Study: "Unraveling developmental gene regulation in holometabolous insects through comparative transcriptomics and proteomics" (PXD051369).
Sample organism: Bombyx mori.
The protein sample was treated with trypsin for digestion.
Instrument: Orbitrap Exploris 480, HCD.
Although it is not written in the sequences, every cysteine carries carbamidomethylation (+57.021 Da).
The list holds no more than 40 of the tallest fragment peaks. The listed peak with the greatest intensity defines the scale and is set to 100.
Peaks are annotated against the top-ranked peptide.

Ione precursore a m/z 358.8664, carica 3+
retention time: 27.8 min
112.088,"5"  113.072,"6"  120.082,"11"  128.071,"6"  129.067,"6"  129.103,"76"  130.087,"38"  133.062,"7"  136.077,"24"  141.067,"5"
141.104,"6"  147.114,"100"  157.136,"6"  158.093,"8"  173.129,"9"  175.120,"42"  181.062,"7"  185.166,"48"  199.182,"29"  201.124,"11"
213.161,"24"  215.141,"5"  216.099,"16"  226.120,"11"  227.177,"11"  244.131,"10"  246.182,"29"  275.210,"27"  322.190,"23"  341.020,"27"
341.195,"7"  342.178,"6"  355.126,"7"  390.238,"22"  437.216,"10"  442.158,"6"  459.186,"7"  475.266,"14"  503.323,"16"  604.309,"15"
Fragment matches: 129.10 = y1-H2O, 130.09 = y1-NH3, 147.11 = y1, 216.10 = b2, 275.21 = y2, 390.24 = y3, 442.16 = b4-NH3, 459.19 = b4, 503.32 = y4
Rank 1: SQQDIIDKK
Estimated confidence: 0.99
Modifications: none | Chemical formula: C45H79N13O17 | Precursor error: +5.3 ppm | Cleavages seen: 6 of 8 | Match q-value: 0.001 | Precursor neutral mass: 1073.577 Da